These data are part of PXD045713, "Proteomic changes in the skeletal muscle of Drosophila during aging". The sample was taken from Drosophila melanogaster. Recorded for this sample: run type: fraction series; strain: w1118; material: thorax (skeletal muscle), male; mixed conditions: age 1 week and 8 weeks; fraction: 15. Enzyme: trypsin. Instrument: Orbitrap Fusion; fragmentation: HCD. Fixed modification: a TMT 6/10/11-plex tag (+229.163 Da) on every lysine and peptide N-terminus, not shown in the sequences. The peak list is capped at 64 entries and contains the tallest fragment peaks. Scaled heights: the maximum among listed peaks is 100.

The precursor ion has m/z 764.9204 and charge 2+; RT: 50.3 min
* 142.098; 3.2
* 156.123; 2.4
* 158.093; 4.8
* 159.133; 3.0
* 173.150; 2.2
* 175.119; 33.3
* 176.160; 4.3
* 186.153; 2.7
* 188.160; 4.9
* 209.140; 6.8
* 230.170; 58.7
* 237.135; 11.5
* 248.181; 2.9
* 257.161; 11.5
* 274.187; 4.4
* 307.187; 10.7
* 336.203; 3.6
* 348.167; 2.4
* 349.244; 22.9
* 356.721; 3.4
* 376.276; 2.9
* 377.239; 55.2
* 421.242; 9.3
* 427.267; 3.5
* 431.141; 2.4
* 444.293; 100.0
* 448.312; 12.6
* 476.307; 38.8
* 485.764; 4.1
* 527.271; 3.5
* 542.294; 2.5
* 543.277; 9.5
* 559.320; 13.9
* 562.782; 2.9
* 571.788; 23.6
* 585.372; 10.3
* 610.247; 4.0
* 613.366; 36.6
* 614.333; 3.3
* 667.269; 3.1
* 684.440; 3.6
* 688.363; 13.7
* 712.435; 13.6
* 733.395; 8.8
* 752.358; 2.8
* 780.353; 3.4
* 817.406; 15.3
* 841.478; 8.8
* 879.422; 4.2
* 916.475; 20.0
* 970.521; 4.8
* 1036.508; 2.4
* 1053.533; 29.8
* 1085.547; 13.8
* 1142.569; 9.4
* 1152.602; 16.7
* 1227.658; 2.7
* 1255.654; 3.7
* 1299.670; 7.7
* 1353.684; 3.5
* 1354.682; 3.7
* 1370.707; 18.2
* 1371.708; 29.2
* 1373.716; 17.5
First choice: FVHVEEDGIVR (prob. 99%)
Chemical formula: C66[13C]4H110N17[15N]O20
Monoisotopic mass: 1527.8248 Da
Mass error: +0.9 ppm
Intensity explained: 81%
Bond coverage: 10 of 10
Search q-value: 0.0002
Protein: LD23292p (Mcr, Q9VLT3)
Protein positions: 1038-1048
Neutral mass: 1527.826 Da
Order not shown by the fragments: none
Fragment assignments: 175.119 [y1], 274.187 [y2], 444.293 [y4], 559.320 [y5], 688.363 [y6], 817.406 [y7], 916.475 [y8], 1053.533 [y9], 527.271 [y9²⁺], 1152.602 [y10], 377.239 [b1], 476.307 [b2], 613.366 [b3], 712.435 [b4], 841.478 [b5], 421.242 [b5²⁺], 970.521 [b6], 485.764 [b6²⁺], 1085.547 [b7], 543.277 [b7²⁺], 1142.569 [b8], 571.788 [b8²⁺], 1255.654 [b9], 158.093 [y1-NH3], 257.161 [y2-NH3], 427.267 [y4-NH3], 542.294 [y5-NH3], 1036.508 [y9-NH3], 562.782 [b8-H2O²⁺], 349.244 [a1], 448.312 [a2], 585.372 [a3], 684.440 [a4], 1227.658 [a9], 209.140 [internal-VH-CO], 237.135 [internal-VH], 336.203 [internal-VHV], 431.141 [internal-EEDG], 230.170 [cleaved tag]